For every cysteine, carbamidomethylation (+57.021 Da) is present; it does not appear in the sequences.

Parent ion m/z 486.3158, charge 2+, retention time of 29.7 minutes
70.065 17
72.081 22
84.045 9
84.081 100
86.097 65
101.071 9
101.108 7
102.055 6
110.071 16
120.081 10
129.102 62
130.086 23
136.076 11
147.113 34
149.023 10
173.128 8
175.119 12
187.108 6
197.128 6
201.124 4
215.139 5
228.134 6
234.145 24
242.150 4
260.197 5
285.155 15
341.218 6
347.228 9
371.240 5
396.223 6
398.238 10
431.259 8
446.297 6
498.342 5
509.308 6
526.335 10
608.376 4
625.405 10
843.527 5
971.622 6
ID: KGVQIVLSK
Probability: 99%
Mods: none | Molecular formula: C44H82N12O12 | Error: -0.5 ppm | Explained intensity: 77% | Bond coverage: 5 of 8 | Protein's organism: Schistosoma mansoni | Stretches of unproven order: G2-I5
Annotated peaks:
* 72.08 = immonium V
* 84.05 = immonium Q-NH3
* 84.08 = immonium K-NH3
* 86.10 = immonium L/I
* 101.07 = immonium Q
* 101.11 = a1
* 129.10 = y1-H2O
* 130.09 = y1-NH3
* 147.11 = y1
* 215.14 = y4-NH3²⁺
* 234.15 = y2
* 285.16 = int. GVQ
* 341.22 = int. VQI
* 347.23 = y3
* 396.22 = b4-NH3
* 398.24 = int. GVQI
* 446.30 = y4
* 498.34 = a5
* 509.31 = b5-NH3
* 526.34 = b5
* 608.38 = b6-NH3
* 625.41 = b6
* 843.53 = y8
* 971.62 = precursor

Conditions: Sample: Schistosoma mansoni. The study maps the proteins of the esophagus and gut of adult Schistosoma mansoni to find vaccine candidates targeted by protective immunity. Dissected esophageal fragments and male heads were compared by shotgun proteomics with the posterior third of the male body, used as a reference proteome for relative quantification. Proteins were subjected to digestion with trypsin.